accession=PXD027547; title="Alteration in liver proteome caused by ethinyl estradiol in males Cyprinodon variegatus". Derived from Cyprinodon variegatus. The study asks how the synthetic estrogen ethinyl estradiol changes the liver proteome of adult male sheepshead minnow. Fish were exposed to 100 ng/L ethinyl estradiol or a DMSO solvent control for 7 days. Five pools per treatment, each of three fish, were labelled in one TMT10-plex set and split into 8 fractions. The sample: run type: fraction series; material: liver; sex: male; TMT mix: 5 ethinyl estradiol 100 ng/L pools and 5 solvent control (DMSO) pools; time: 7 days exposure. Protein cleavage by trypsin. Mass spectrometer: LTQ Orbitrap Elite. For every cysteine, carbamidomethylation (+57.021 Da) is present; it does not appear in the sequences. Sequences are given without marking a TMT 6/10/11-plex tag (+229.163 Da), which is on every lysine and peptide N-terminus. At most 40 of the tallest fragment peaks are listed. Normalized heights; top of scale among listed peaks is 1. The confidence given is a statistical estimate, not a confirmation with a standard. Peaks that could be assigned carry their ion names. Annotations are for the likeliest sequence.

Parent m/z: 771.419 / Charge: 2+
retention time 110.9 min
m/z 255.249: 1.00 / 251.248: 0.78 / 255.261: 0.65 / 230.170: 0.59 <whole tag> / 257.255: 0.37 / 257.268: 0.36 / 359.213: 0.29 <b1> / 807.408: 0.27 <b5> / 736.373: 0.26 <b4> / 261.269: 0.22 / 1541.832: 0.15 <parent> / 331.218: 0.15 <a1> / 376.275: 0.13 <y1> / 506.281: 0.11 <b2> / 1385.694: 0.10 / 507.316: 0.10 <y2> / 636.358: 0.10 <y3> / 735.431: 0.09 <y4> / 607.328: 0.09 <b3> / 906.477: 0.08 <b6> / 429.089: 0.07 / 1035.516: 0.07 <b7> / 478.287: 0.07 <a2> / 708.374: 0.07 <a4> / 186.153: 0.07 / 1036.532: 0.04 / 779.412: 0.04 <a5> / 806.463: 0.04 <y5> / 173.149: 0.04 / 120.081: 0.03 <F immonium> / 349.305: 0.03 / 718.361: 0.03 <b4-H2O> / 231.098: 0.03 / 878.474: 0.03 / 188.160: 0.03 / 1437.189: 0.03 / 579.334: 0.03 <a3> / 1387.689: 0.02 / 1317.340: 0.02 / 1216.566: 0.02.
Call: EFTEAVEMK
Assignment confidence: 0.99
Modifications: only the fixed ones
Observed mass: 1540.823 Da
Stretches of unproven order: none